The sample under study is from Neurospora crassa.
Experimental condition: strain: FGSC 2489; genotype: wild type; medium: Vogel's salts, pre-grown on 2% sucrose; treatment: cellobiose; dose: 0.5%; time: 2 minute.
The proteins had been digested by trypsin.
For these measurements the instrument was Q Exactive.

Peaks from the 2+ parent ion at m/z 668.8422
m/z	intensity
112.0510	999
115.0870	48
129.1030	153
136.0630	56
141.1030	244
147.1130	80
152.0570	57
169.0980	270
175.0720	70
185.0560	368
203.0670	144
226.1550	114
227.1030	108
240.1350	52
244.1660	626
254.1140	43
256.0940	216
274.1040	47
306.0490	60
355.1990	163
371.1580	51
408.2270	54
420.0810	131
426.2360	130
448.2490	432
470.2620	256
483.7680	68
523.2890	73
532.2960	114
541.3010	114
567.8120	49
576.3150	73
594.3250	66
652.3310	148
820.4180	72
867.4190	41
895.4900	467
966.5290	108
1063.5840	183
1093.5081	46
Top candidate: DSAPAPEKAPEPK - near certain
Theoretical neutral mass: 1335.6670 Da; Mass error: +2.1 ppm; Share of listed intensity explained: 75%; Bond coverage: 8 of 12; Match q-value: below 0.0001; Taxon: Neurospora crassa; Order not shown by the fragments: D1-S2, P6-K8, P10-E11
Matched peaks: y2 at 244.1660 | y8 at 895.4900 | y8++ at 448.2490 | b2-H2O at 185.0560 | internal-AP at 169.0980 | y4 at 470.2620 | internal-AP-CO at 141.1030 | b3-H2O at 256.0940 | y10 at 1063.5840 | y3-H2O at 355.1990 | y1-H2O at 129.1030 | internal-PEKAPE at 652.3310 | b2 at 203.0670 | internal-APEK at 426.2360 | y10++ at 532.2960 | y5 at 541.3010 | y2-H2O at 226.1550 | y9 at 966.5290 | internal-PE at 227.1030 | y1 at 147.1130 | y5-H2O at 523.2890 | a2 at 175.0720 | y9++ at 483.7680 | internal-PAPEKA at 594.3250 | internal-APA at 240.1350 | b4 at 371.1580 | y11++ at 567.8120 | b3 at 274.1040 | b9 at 867.4190